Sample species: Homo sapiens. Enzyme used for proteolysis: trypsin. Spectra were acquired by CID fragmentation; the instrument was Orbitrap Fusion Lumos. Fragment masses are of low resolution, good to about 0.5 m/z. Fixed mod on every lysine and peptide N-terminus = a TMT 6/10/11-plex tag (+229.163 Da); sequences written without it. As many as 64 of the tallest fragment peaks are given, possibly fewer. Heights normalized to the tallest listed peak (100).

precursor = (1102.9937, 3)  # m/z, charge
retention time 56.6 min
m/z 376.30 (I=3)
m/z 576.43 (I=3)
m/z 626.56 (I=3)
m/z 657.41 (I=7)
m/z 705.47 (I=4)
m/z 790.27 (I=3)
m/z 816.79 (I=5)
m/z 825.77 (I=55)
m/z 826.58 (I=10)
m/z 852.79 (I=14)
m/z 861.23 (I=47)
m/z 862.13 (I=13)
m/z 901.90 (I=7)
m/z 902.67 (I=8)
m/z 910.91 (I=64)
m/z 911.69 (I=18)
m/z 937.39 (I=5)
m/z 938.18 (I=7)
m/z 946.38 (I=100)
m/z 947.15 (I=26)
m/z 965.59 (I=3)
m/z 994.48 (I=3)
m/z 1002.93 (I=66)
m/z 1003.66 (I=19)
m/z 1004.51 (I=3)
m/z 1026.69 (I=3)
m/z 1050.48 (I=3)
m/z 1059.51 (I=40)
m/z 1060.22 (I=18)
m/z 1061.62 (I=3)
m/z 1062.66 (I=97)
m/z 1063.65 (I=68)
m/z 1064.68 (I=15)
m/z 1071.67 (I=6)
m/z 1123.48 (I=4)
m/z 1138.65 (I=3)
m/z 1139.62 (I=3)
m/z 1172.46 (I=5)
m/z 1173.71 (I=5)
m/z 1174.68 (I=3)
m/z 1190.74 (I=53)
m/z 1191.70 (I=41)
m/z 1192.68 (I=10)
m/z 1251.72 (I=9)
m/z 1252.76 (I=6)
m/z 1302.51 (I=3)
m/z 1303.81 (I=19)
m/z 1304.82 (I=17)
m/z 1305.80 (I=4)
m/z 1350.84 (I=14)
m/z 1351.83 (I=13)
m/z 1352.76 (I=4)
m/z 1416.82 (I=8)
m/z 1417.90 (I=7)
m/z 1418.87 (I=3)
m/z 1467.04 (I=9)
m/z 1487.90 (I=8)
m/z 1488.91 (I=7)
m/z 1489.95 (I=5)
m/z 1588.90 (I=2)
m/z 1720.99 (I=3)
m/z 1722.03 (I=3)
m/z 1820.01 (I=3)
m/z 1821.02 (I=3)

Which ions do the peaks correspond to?
376.30 y1 | 576.43 y3 | 705.47 y4 | 965.59 y6 | 1062.66 y7 | 1190.74 y8 | 1303.81 y9 | 1416.82 y10 | 1487.90 y11 | 657.41 b5 | 1138.65 b10 | 1251.72 b11 | 1350.84 b12 | 825.77 b15++ | 1720.99 b16 | 861.23 b16++ | 1820.01 b17 | 910.91 b17++ | 946.38 b18++ | 1002.93 b19++ | 1059.51 b20++ | 1173.71 y8-NH3 | 1063.65 y7 iso1 | 1139.62 b10 iso1 | 1174.68 y8-NH3 iso1 | 1191.70 y8 iso1 | 1252.76 b11 iso1 | 1304.82 y9 iso1 | 1351.83 b12 iso1 | 1417.90 y10 iso1 | 1488.91 y11 iso1 | 1722.03 b16 iso1 | 1821.02 b17 iso1

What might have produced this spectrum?
  ALGSVGPVDLLVNNAAVALLQPFLEVTK, probability 99%

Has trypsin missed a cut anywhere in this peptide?
No, none.